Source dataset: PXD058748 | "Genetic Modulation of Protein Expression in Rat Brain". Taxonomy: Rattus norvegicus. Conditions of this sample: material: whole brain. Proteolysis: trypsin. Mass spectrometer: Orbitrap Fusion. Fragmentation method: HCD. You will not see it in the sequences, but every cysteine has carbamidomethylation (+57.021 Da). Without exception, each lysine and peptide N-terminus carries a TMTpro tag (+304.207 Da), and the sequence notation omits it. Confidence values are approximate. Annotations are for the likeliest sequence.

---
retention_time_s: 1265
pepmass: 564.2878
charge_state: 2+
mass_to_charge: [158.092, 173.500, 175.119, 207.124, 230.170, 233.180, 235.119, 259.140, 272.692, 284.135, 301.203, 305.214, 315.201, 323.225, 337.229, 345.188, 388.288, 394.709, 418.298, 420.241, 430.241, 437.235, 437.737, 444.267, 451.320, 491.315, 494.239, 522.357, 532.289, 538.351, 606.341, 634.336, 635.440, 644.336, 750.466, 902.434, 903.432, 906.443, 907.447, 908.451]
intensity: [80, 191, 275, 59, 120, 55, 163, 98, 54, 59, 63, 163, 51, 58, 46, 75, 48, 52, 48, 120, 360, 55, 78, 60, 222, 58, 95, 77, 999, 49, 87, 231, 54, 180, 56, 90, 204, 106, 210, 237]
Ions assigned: 175.119: y1 +R | 494.239: y4 +M[Oxidation]AT | 420.241: b1 +D | 634.336: b3 +VD | 158.092: y1-NH3 | 259.140: y2-NH3 | 430.241: y4-CH4SO | 644.336: y6-CH4SO | 491.315: a2 | 606.341: a3 | 532.289: p-CH4SO++ | 305.214: tag ion
Top candidate: DVDM[Oxidation]ATR
Confidence: very likely
Molecular formula: C39[13C]7H79N11[15N]2O17S; Monoisotopic mass: 1126.5613 Da; Error: -0.2 ppm; Intensity explained: 51%; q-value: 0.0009; Observed mass: 1126.561 Da; Stretches of unproven order: V2-D3, M4-T6